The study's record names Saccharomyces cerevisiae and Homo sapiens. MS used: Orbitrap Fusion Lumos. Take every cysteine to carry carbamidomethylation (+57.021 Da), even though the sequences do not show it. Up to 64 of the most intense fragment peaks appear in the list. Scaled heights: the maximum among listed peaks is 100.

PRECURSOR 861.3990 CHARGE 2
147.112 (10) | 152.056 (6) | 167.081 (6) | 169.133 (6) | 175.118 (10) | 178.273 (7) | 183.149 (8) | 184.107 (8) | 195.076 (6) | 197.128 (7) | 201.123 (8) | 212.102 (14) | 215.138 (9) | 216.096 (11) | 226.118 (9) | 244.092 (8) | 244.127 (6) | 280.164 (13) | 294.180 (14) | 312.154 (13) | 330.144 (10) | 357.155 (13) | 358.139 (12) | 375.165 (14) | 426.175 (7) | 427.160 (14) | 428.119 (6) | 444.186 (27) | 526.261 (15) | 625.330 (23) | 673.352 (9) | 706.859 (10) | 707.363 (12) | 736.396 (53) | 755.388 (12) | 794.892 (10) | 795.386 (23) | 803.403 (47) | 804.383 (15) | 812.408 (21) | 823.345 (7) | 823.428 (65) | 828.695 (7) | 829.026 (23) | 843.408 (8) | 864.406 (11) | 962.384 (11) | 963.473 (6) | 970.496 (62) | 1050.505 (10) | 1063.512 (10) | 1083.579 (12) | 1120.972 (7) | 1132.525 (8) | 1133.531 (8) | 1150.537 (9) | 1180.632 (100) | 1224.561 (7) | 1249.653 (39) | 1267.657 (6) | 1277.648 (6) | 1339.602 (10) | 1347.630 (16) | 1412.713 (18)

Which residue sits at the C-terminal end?
R = arginine.

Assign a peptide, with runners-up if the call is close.
#1 NPYS(+79.97)PLFSPISTYR (confident, 99%)

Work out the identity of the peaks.
175.118 y1
184.107 a2
195.076 b2-17
201.123 int. IS
212.102 b2
357.155 b3-18
358.139 b3-17
375.165 b3
428.119 int. PYS(+79.97)
444.186 b4-98
526.261 y4
625.330 y11-98^2+
706.859 y12-98^2+
707.363 y12-98^2+ 13C
736.396 y6
755.388 y13-98^2+
804.383 y13^2+
812.408 precursor-98^2+
823.428 y7
970.496 y8
1083.579 y9
1180.632 y10
1249.653 y11-98
1347.630 y11
1412.713 y12-98

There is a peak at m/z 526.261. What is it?
Ion: y4. m/z: 526.261. Corresponds to the last 4 residues (STYR), charge 1+.

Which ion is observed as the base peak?
m/z 1180.632 is due to y10, that is, the last 10 residues (PLFSPISTYR), charge 1+.